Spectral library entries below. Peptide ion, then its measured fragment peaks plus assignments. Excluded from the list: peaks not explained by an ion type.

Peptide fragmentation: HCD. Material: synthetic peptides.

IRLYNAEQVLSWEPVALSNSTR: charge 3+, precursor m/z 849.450
- 136.076		131 = Y immonium
- 159.091		234 = W immonium
- 169.133		100 = int(PV-CO)
- 175.118		157 = y1
- 197.128		79 = int(PV)
- 201.123		77 = int(LS)
- 274.116		70 = int(SW)
- 276.166		83 = y2
- 472.758		81 = y9^2
- 473.259		83 = y9^2 isotope
- 564.273		147 = y5
- 677.355		173 = y6
- 731.407		100 = b6
- 748.401		276 = y7
- 792.904		85 = b13-H2O^2
- 847.457		80 = y8
- 860.457		95 = b7
- 944.513		999 = y9
- 988.518		220 = b8
- 1059.586		92 = a9
- 1070.575		87 = b9-NH3
- 1073.551		241 = y10
- 1087.582		132 = b9
- 1200.663		96 = b10
- 1259.644		143 = y11
- 1269.709		67 = b11-H2O
- 1287.711		115 = b11
- 1346.673		151 = y12
- 1442.747		64 = y13-NH3
- 1602.818		76 = b13
Est. probability: 0.99

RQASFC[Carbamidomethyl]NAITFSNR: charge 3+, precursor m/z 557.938
- 120.081		56 = F immonium
- 157.134		62 = int(AI-CO)
- 185.128		46 = int(AI)
- 312.659		82 = y5^2
- 369.201		63 = y6^2
- 376.195		106 = y3
- 432.692		141 = b7^2
- 459.206		60 = b8-H2O^2
- 459.697		69 = b8-NH3^2
- 468.211		634 = b8^2
- 516.244		45 = b9-NH3^2
- 523.262		257 = y4
- 524.752		84 = b9^2
- 566.766		57 = b10-NH3^2
- 575.277		126 = b10^2
- 590.304		88 = b5
- 624.310		999 = y5
- 737.395		353 = y6
- 750.334		51 = b6
- 808.429		57 = y7
- 864.377		63 = b7
- 935.416		280 = b8
Est. probability: 0.99